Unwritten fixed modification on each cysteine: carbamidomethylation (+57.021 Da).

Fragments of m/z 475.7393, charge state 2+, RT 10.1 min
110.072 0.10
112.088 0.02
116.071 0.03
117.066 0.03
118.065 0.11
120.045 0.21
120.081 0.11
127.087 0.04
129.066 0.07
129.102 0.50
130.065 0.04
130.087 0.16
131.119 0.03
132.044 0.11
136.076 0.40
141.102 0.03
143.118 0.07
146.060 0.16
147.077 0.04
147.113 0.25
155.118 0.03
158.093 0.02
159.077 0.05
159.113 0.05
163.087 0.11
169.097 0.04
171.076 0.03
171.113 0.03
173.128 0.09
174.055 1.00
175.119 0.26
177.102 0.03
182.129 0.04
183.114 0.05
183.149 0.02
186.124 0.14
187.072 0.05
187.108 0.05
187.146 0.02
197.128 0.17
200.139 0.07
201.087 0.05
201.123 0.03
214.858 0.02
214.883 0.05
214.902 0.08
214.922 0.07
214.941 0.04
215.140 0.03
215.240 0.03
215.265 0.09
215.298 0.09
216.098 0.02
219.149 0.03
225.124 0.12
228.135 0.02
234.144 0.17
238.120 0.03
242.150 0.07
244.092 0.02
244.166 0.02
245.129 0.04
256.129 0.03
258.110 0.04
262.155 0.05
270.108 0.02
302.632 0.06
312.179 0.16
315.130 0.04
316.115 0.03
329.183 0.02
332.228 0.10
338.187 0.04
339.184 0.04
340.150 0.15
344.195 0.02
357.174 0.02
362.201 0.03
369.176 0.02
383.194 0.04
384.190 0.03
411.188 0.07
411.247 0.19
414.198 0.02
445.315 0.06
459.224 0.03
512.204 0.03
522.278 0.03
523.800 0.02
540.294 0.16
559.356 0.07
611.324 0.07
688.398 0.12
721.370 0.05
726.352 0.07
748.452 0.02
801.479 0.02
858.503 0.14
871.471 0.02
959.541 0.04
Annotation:
y1: 175.119
y3: 411.247
a2: 197.128
y2: 312.179
y4: 540.294
b3: 340.150
b2: 225.124
imm H: 110.072
y6: 726.352
y5: 611.324
b4: 411.188
a4: 383.194
y4-H2O: 522.278
y1-NH3: 158.093
imm R-NH3: 112.088
Proposed sequence: (pyro)-QLDAEVHR
How sure: 99%
Mods: cyclisation to pyroglutamate on the N-terminus; Elemental formula: C40H63N13O14; Theoretical neutral mass: 949.4617 Da; Precursor error: +2.4 ppm; Bonds covered: 6 of 7; Neutral mass: 949.464 Da; Order taken from the database: Q1-L2

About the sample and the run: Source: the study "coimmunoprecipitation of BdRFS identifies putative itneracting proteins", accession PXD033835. The origin of the sample is Brachypodium distachyon. Sample details: material: leaf; health: healthy; extract: co-immunoprecipitation eluate, in-gel trypsin digest. enzyme=trypsin. Fragmentation by HCD; spectra measured on Q Exactive HF.